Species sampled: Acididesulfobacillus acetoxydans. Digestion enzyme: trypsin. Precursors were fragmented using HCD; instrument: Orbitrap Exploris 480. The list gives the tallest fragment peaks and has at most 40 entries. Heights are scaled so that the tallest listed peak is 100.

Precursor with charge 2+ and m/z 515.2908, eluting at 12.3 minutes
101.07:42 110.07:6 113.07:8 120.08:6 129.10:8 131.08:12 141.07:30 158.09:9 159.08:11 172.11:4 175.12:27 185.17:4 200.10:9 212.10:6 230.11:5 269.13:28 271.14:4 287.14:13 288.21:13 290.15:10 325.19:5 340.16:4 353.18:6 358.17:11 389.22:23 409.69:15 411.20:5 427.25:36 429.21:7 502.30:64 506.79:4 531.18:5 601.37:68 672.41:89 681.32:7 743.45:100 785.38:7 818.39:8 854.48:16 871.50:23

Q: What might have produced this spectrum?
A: GTQAAVLVDR - 99%

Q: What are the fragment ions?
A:
imm Q 101.07
a2 131.08
b2-H2O 141.07
y1-NH3 158.09
b2 159.08
internal QA-CO 172.11
y1 175.12
internal QA 200.10
internal TQ-H2O 212.10
internal TQ 230.11
b3-H2O 269.13
internal QAA 271.14
b3 287.14
y2 290.15
b4-H2O 340.16
b4 358.17
y3 389.22
b5-H2O 411.20
y8-H2O++ 427.25
b5 429.21
y4 502.30
y5 601.37
y6 672.41
y7 743.45
y8-NH3 854.48
y8 871.50

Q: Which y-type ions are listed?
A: y1, y2, y3, y4, y5, y6, y7 and y8.

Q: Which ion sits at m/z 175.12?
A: The identity of the m/z 175.12 peak is y1: the last residue (R), charge 1+.

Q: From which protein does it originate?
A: Adenylate kinase (adk, A0A8S0WEI5), residues 14 to 23.

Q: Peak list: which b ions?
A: b2, b3, b4 and b5.